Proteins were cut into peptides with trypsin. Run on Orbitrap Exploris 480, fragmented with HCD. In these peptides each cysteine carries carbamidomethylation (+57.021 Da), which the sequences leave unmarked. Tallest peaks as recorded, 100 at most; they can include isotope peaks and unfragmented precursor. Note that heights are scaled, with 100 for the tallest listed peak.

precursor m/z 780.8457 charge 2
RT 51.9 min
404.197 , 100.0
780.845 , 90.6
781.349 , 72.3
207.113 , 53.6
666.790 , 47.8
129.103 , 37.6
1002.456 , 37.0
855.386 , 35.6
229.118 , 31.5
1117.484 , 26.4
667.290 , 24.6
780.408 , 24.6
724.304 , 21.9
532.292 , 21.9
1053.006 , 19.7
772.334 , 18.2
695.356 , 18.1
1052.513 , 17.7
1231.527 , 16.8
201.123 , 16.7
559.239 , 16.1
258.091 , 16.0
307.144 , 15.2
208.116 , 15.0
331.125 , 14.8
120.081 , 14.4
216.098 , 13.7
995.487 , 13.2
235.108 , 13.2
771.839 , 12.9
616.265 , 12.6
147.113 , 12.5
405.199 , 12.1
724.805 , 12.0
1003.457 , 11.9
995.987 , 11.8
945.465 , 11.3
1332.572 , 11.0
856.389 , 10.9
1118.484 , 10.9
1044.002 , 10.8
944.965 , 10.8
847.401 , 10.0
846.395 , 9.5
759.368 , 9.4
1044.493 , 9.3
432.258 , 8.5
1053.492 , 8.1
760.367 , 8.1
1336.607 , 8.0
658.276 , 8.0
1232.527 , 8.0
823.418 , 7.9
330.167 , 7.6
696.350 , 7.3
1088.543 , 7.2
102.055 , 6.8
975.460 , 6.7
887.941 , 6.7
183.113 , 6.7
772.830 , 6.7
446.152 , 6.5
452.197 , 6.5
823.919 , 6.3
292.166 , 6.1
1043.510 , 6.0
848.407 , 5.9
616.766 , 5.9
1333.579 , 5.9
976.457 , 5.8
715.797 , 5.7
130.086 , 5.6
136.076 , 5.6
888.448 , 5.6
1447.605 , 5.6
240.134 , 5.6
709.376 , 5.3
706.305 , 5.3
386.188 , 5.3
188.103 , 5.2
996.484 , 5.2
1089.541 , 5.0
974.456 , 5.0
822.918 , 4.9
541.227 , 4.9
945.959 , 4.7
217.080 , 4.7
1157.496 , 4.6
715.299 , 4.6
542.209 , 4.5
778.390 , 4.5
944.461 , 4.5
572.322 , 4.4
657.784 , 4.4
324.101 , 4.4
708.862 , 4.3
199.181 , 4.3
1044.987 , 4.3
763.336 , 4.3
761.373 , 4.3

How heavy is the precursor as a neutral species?
With 1.00728 as the proton mass, (m/z − 1.00728) × 2 = 1559.677 Da.

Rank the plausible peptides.
LDTNDFCYKPCK
P(correct): 0.99

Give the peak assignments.
120.081 = Imm-F, 129.103 = y(1)-H2O, 130.086 = y(1)-NH3, 136.076 = Imm-Y, 147.113 = y(1), 188.103 = internal TN-CO, 201.123 = a(2), 216.098 = internal TN, 229.118 = b(2), 258.091 = internal PC, 292.166 = internal YK, 307.144 = y(2), 324.101 = internal CY, 330.167 = b(3), 331.125 = internal DTN, 386.188 = y(3)-H2O, 404.197 = y(3), 405.199 = y(3) M+1, 446.152 = internal DTND, 452.197 = internal CYK, 532.292 = y(4), 541.227 = b(5)-H2O, 542.209 = b(5)-NH3, 559.239 = b(5), 616.265 = y(9)++, 616.766 = y(9)++ M+1, 657.784 = y(10)-H2O++, 658.276 = y(10)-NH3++, 666.790 = y(10)++, 667.290 = y(10)++ M+1, 695.356 = y(5), 706.305 = b(6), 715.299 = y(11)-H2O++, 715.797 = y(11)-NH3++, 724.304 = y(11)++, 724.805 = y(11)++ M+1, 771.839 = prec-H2O++, 772.334 = prec-NH3++, 772.830 = prec-NH3++ M+1, 780.845 = prec++, 781.349 = prec++ M+1, 855.386 = y(6), 856.389 = y(6) M+1, 1002.456 = y(7), 1003.457 = y(7) M+1, 1117.484 = y(8), 1118.484 = y(8) M+1, 1157.496 = b(9), 1231.527 = y(9), 1232.527 = y(9) M+1, 1332.572 = y(10), 1333.579 = y(10) M+1, 1447.605 = y(11)

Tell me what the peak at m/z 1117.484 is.
For m/z 1117.484, the assignment is y(8): the last 8 residues (DFCYKPCK), charge 1+.